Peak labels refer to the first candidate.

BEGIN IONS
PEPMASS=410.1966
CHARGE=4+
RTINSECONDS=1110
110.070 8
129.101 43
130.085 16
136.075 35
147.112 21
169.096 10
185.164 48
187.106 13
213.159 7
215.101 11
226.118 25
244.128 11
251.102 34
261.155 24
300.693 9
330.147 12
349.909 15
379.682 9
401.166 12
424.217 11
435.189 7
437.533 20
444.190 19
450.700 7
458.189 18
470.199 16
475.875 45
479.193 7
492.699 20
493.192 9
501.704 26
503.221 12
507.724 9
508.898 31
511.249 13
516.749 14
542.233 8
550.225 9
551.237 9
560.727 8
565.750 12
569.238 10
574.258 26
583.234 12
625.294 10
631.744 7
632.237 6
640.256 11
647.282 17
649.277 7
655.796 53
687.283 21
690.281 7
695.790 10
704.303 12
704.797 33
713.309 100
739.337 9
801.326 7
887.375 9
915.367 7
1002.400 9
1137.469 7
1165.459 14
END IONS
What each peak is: 110.070 imm(H) | 129.101 y1-H2O | 130.085 y1-NH3 | 136.075 imm(Y) | 147.112 y1 | 185.164 a2 | 187.106 int. VD-CO | 213.159 b2 | 215.101 int. VD | 244.128 y2-NH3 | 251.102 int. SY | 261.155 y2 | 424.217 y3 | 437.533 y10(3+) | 475.875 y11(3+) | 493.192 int. VDYD | 508.898 y12(3+) | 511.249 y4 | 516.749 y8(2+) | 550.225 int. DYDR | 565.750 y9-NH3(2+) | 574.258 y9(2+) | 625.294 y5 | 647.282 y10-NH3(2+) | 655.796 y10(2+) | 704.303 y11-H2O(2+) | 704.797 y11-NH3(2+) | 713.309 y11(2+) | 739.337 y6
Candidate sequences: {"LVDYDRHNNSYNK": 0.99}
Calculated mass: 1636.7594 Da; Bond coverage: 11 of 12; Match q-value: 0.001; Neutral mass: 1636.757 Da; Order not fixed by the main ion series: R6-H7

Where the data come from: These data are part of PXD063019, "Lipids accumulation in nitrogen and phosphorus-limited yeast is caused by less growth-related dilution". Species in the dataset: Yarrowia lipolytica and Rhodotorula toruloides. Recorded for this sample: strain: IFO0880; material: cells; method: label-free data-dependent acquisition, Orbitrap Fusion Lumos. The digest was prepared with trypsin. The technique used to fragment the peptides was HCD.